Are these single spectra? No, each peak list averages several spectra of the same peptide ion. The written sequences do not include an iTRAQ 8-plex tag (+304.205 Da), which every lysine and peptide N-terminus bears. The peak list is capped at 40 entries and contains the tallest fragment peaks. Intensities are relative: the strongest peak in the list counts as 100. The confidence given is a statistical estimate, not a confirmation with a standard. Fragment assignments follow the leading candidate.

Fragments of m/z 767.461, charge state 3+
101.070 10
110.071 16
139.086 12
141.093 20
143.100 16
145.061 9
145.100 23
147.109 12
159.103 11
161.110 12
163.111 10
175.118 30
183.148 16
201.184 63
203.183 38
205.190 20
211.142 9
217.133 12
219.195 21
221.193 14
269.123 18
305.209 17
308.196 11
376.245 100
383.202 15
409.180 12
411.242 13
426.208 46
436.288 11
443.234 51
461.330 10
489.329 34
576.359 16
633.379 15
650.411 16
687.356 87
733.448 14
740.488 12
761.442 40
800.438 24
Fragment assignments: 175.118 y1, 443.234 y4, 687.356 y6, 800.438 y7, 376.245 b1, 489.329 b2, 576.359 b3, 633.379 b4, 761.442 b5, 426.208 y4-17, 461.330 a2, 733.448 a5, 145.061 internal SG, 183.148 internal PL-28, 211.142 internal PL, 269.123 internal PGN, 308.196 internal PPL, 740.488 internal PPLK, 101.070 Imm-Q, 305.209 tag ion
Proposed peptide: ALSGQPPLKLPFPGNR
Posterior probability: 0.99
Modified residues: only the fixed ones | Chemical formula: C92[13C]14H174N28[15N]2O26 | Explained intensity: 61% | Bonds covered: 9 of 15 | Protein's organism: Arabidopsis thaliana | Order not shown by the fragments: P6-K9, P11-F12, P13-N15

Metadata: The material is from Arabidopsis thaliana. These are HCD spectra.